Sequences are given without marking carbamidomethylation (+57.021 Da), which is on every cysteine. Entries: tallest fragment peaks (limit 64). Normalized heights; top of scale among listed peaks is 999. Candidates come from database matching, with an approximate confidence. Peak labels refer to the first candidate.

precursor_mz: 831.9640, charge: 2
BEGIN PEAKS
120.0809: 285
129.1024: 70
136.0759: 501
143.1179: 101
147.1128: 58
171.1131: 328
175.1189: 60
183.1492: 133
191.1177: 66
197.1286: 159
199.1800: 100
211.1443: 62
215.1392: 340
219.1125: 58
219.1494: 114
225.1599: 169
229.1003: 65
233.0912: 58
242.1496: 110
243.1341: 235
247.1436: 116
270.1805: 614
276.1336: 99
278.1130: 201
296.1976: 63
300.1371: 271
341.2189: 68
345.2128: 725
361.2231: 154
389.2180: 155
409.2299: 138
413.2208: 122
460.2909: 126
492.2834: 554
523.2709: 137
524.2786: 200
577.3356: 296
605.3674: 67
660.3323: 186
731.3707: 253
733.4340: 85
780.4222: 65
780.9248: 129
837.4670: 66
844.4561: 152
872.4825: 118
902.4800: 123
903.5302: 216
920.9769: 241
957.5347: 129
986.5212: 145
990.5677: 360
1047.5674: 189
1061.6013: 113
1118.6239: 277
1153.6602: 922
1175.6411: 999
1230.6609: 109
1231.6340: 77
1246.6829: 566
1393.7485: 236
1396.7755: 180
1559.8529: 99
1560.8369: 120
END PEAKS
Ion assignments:
y1 +K: 147.1128
y3 +PT: 345.2128
y4 +F: 492.2834
y5 +I: 605.3674
y8 +GLQ: 903.5302
y9 +S: 990.5677
y10 +A: 1061.6013
y11 +G: 1118.6239
y12 +G: 1175.6411
y13 +A: 1246.6829
y14 +F: 1393.7485
b2 +GL: 171.1131
b3 +V: 270.1805
y1-H2O: 129.1024
a2: 143.1179
int(FA-CO): 191.1177
int(FA): 219.1125
int(VF-CO): 219.1494
int(LQ): 242.1496
int(VF): 247.1436
int(FAG): 276.1336
int(QIF): 389.2180
immonium F: 120.0809
Suggested sequence: GLVFAGGASGLQIFPTK
Confidence: very high
Other contenders: none in contention
Mass error: -0.4 ppm; Intensity explained: 47%; Stretches of unproven order: G1-L2, G10-Q12, P15-T16

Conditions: Sample from Homo sapiens. Sample conditions: run type: fraction series; strain: Hep3B; material: cells; health: hepatocellular carcinoma; method: Q Exactive, data-dependent LC-MS/MS; fraction: fraction 19. Which fragmentation method? HCD.